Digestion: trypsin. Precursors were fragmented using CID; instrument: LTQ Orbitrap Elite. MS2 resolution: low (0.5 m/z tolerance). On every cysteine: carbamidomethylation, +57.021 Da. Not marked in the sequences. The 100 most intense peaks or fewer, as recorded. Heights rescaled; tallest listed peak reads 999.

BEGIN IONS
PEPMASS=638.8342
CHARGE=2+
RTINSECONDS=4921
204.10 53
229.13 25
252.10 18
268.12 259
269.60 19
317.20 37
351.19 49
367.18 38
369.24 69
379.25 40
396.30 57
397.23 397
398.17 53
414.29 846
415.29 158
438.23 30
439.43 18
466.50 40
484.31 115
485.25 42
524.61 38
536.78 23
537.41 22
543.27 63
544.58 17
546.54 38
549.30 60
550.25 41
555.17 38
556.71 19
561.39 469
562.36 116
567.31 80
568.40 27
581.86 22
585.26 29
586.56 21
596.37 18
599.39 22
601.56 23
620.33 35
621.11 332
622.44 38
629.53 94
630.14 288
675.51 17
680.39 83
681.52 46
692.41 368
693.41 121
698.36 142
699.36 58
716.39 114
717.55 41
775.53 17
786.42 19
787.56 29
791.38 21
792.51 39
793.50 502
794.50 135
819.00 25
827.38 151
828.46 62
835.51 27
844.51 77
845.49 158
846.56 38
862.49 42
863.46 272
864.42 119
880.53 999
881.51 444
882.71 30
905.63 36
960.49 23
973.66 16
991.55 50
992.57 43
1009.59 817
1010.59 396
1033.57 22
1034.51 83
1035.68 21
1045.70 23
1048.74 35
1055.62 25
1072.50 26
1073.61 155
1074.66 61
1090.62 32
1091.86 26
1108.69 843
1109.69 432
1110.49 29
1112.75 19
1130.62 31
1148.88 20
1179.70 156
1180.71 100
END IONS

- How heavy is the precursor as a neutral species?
  By the relation M = (m/z − 1.00728) × 2, M is 1275.654 Da.

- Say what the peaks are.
  204.10: y2, 268.12: b3, 317.20: y3, 369.24: a4, 379.25: b4-H2O, 396.30: y4-H2O, 397.23: b4, 398.17: b4 13C, 414.29: y4, 415.29: y4 13C, 484.31: b5, 485.25: b5 13C, 561.39: y5, 562.36: y5 13C, 567.31: b6-H2O, 568.40: b6-H2O 13C, 585.26: b6, 630.14: p-H2O^2, 692.41: y6, 693.41: y6 13C, 698.36: b7-H2O, 699.36: b7-H2O 13C, 716.39: b7, 717.55: b7 13C, 793.50: y7, 794.50: y7 13C, 835.51: a8, 845.49: b8-H2O, 846.56: b8-H2O 13C, 862.49: y8-H2O, 863.46: b8, 864.42: b8 13C, 880.53: y8, 881.51: y8 13C, 960.49: b9, 991.55: y9-H2O, 1009.59: y9, 1010.59: y9 13C, 1055.62: b10-H2O, 1073.61: b10, 1074.66: b10 13C, 1090.62: y10-H2O, 1108.69: y10, 1109.69: y10 13C, 1130.62: b11, 1179.70: y11, 1180.71: y11 13C

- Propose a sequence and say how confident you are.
  PAVESTMFPLGK (0.99)

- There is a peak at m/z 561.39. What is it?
  The m/z 561.39 peak is y5, meaning the last 5 residues (FPLGK), charge 1+.